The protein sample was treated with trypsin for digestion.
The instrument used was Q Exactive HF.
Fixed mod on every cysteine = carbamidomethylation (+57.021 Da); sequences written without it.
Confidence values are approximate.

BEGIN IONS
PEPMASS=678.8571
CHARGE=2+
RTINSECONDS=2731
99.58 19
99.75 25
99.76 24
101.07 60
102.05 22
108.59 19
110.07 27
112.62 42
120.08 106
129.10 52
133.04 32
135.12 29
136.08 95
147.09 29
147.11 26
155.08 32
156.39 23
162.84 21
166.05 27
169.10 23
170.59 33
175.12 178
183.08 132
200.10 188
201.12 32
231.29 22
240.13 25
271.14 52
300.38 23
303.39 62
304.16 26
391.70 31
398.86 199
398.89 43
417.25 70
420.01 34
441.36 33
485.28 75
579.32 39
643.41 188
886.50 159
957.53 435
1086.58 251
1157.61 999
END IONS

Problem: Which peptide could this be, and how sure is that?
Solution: AQAEANELLLER (0.99)

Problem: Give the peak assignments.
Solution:
- 101.07: Imm-Q
- 102.05: Imm-E
- 175.12: y1+
- 183.08: b2-NH3+
- 200.10: b2+
- 271.14: b3+
- 304.16: y2+
- 417.25: y3+
- 643.41: y5+
- 886.50: y7+
- 957.53: y8+
- 1086.58: y9+
- 1157.61: y10+

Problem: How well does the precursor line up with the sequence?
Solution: theoretical_mz=678.8595; error=-3.6 ppm.